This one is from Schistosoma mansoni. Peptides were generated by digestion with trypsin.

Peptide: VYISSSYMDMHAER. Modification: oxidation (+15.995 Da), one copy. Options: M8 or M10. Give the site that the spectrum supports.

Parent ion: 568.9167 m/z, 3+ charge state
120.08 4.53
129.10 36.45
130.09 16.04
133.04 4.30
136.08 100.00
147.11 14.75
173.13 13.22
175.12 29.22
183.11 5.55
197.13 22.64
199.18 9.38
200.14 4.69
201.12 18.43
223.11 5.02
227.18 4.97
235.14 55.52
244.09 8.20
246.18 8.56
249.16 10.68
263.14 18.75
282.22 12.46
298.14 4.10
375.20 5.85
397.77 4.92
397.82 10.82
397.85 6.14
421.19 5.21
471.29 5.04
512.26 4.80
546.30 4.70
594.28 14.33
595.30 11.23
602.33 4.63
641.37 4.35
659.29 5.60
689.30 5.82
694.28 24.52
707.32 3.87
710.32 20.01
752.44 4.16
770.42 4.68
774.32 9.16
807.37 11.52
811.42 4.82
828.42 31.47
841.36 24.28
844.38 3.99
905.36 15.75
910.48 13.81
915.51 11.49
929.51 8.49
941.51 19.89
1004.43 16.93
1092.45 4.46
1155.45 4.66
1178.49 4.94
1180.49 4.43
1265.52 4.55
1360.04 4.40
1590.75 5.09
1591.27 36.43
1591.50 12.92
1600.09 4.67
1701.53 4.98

The modification is on M10: VYISSSYMDM[Oxidation]HAER. The modification must be on M10, not on M8, to fit y5 at 659.29 and y6 at 774.32.

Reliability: 0.99
Fragment annotation:
- immonium Y, 136.08
- y1, 175.12
- a2, 235.14
- b2, 263.14
- y3, 375.20
- y4, 512.26
- y5-CH4SO, 595.30
- y5, 659.29
- y6-CH4SO, 710.32
- y6, 774.32
- y7-CH4SO, 841.36
- y7, 905.36
- y8-CH4SO, 1004.43
- y9, 1155.45
- y10-CH4SO, 1178.49
- y11-CH4SO, 1265.52